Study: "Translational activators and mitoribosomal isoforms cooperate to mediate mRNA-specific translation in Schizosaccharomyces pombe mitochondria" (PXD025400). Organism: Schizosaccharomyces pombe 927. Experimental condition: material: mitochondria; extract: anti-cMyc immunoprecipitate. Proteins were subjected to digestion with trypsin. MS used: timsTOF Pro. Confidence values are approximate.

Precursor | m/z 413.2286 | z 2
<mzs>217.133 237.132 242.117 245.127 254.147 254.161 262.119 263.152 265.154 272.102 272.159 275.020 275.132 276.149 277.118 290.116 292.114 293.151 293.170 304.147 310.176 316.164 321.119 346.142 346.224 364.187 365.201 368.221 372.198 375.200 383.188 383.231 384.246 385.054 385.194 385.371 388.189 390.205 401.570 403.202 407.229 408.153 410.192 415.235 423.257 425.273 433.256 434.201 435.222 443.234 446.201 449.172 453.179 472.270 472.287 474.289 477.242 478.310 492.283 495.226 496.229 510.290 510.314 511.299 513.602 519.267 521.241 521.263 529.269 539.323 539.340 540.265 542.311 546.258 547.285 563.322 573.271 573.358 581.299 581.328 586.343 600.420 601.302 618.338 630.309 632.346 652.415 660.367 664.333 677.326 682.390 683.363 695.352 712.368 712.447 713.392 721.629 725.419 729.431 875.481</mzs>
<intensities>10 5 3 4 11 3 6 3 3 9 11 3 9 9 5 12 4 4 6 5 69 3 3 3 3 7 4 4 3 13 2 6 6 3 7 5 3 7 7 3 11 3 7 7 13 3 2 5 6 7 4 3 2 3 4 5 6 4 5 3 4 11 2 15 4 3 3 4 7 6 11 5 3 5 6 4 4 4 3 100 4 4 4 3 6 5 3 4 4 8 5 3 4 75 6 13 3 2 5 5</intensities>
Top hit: LMASLYK - 0.99
Modifications: none | Chemical formula: C38H64N8O10S | Calculated monoisotopic mass: 824.4466 Da | Precursor error: -4.8 ppm | Share of listed intensity explained: 47% | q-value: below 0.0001 | Species: Schizosaccharomyces pombe
Peaks accounted for:
217.13 → a2
245.13 → b2
254.15 → int ASL-H2O
272.16 → int ASL
290.12 → int MAS
293.15 → y2-NH3
310.18 → y2
316.16 → b3
364.19 → int SLY
385.19 → b4-H2O
403.20 → b4
423.26 → y3
435.22 → int ASLY
492.28 → y4-H2O
510.29 → y4
563.32 → y5-H2O
581.33 → y5
695.35 → y6-NH3
712.37 → y6